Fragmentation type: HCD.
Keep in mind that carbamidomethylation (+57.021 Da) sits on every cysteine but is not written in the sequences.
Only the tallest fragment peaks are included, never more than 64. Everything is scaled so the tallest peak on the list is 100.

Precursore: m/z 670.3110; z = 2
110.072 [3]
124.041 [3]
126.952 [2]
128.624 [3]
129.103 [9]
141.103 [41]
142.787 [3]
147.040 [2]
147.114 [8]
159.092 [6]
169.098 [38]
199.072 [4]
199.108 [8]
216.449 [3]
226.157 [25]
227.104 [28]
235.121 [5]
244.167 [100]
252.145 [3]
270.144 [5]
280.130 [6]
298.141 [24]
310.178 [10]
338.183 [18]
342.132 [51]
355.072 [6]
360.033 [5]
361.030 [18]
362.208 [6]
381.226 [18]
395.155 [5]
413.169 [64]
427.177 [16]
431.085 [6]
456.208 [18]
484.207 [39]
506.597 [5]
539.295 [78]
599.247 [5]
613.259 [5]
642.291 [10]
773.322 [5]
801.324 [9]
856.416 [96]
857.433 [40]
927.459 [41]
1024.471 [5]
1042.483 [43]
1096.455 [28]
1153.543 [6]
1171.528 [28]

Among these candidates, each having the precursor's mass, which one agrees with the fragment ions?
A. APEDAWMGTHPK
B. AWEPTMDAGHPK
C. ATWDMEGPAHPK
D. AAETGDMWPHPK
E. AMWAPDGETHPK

The answer is A. Matching b and y ions: 14 for A, 4 for B, 4 for C, 4 for D and 4 for E.

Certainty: near certain
Peak annotations:
- 110.072: immonium H
- 129.103: y1-H2O
- 141.103: a2
- 147.114: y1
- 159.092: immonium W
- 169.098: b2
- 199.108: int. PE-CO
- 226.157: y2-H2O
- 227.104: int. PE
- 235.121: int. HP
- 244.167: y2
- 270.144: a3
- 280.130: b3-H2O
- 298.141: b3
- 342.132: int. PED
- 381.226: y3
- 395.155: b4-H2O
- 413.169: b4
- 427.177: int. MGTH
- 456.208: a5
- 484.207: b5
- 539.295: y5
- 599.247: int. PEDAW
- 801.324: b7
- 856.416: y7
- 927.459: y8
- 1024.471: y9-H2O
- 1042.483: y9
- 1096.455: b10
- 1171.528: y10